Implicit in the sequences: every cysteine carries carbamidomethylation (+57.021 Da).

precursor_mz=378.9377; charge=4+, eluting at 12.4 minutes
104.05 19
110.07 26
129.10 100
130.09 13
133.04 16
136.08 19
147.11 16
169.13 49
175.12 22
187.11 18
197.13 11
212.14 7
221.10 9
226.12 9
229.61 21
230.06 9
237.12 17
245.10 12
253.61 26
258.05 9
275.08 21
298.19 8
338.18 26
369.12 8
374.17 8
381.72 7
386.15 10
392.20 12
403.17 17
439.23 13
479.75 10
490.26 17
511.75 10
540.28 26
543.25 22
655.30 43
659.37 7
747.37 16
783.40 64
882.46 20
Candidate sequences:
- CNKMPVKDTTYR: 99%
PTMs: only the fixed ones
Elemental formula: C63H105N19O20S2
Monoisotopic mass: 1511.7225 Da
Explained intensity: 52%
Bonds covered: 10 of 11
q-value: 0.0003
From protein: Titin (TTN, Q8WZ42)
Residues: 14859-14870
Observed mass: 1511.722 Da
Interpreted peaks:
  175.12 y1
  338.18 y2
  439.23 y3
  540.28 y4
  655.30 y5
  783.40 y6
  392.20 y6²⁺
  882.46 y7
  490.26 y8²⁺
  275.08 b2
  403.17 b3
  258.05 b2-NH3
  386.15 b3-NH3
  133.04 a1
  169.13 internal-PV-CO
  197.13 internal-PV
  104.05 M immonium
  136.08 Y immonium

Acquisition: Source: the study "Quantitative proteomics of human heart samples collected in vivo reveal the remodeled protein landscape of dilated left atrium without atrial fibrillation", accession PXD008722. The sample comes from Homo sapiens. Sample conditions: material: right atrium biopsy; clinical group: mitral valve regurgitation; fraction: 2. Digestion was done with trypsin. Instrument and fragmentation method: Q Exactive, HCD.